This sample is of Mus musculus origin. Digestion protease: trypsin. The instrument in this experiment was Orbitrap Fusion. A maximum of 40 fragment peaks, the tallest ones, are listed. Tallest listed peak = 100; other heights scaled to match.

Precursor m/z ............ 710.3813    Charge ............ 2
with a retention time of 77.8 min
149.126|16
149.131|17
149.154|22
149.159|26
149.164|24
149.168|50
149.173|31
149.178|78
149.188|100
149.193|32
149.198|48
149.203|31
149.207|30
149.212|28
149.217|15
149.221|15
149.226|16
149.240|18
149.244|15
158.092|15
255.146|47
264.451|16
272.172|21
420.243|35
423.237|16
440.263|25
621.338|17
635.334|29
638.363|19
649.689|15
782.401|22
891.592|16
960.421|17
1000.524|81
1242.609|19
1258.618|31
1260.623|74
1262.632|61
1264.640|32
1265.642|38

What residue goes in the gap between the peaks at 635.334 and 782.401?
The residue matching the gap of 147.067 is phenylalanine (F), residue mass 147.068.

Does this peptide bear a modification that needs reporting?
Yes, a TMTpro tag on the N-terminus.

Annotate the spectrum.
y(2) +PR 272.172 | y(4) +PA 440.263 | y(6) +PT 638.363 | y(9) +QSF 1000.524 | b(1) +[+304.2071]-D 420.243 | b(3) +QS 635.334 | b(4) +F 782.401 | y(1)-NH3 158.092 | y(2)-NH3 255.146 | y(4)-NH3 423.237 | y(6)-NH3 621.338

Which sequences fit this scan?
{"[+304.2071]-DQSFPTPAPR": "very high"}